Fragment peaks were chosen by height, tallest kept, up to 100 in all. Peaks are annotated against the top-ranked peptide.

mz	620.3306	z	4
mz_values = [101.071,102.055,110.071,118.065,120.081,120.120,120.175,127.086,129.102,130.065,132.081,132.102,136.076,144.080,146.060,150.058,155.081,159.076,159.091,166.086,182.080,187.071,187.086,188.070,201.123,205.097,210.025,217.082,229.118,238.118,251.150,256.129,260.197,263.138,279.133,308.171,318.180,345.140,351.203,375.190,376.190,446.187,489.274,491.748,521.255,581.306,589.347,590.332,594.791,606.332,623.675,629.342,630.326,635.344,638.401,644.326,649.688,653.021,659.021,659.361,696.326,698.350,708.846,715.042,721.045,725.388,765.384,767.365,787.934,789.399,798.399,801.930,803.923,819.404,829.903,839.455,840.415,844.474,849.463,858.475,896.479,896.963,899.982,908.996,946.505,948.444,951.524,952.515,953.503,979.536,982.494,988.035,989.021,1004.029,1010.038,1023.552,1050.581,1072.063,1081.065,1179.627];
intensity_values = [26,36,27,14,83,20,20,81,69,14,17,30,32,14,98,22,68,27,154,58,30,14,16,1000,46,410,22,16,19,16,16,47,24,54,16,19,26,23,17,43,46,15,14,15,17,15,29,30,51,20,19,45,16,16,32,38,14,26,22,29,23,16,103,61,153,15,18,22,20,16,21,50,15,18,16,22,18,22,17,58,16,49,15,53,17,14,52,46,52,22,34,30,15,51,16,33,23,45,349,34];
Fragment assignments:
mz,ion
205.097,y1 +W
318.180,y2 +I
155.081,b2 +GP
256.129,b3 +T
638.401,b6 +LLR
951.524,b9 +PSE
1050.581,b10 +V
1179.627,b11 +E
489.274,b14³⁺ +SKA
801.930,b15²⁺ +H
858.475,b16²⁺ +L
908.996,b17²⁺ +T
606.332,b17³⁺
952.515,b18²⁺ +S
635.344,b18³⁺
988.035,b19²⁺ +A
659.021,b19³⁺
1023.552,b20²⁺ +A
1081.065,b21²⁺ +D
721.045,b21³⁺
187.086,y1-H2O
238.118,b3-H2O
351.203,b4-H2O
849.463,b16-H2O²⁺
899.982,b17-H2O²⁺
1072.063,b21-H2O²⁺
127.086,a2
345.140,internal-SAAD
102.055,immonium E
110.071,immonium H
159.091,immonium W
659.361,b19³⁺ isotope
Top candidate: GPTLLRPSEVESKAHLTSAADIW
Assignment confidence: confident
Modified residues: none
Chemical formula: C110H176N30O35
Mass error: +0.7 ppm
Explained intensity: 41%
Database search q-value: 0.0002
Protein: Active breakpoint cluster region-related protein (ABR, Q12979)
Protein positions: 801-823
Observed mass: 2477.293 Da
Residues the ladder does not order: G1-P2, L4-R6, P7-E9, S12-A14

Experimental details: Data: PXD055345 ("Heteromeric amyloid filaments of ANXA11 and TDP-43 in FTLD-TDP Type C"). Species: Homo sapiens. The peptides result from digestion with chymotrypsin. How were the spectra acquired? On Q Exactive Plus, using HCD.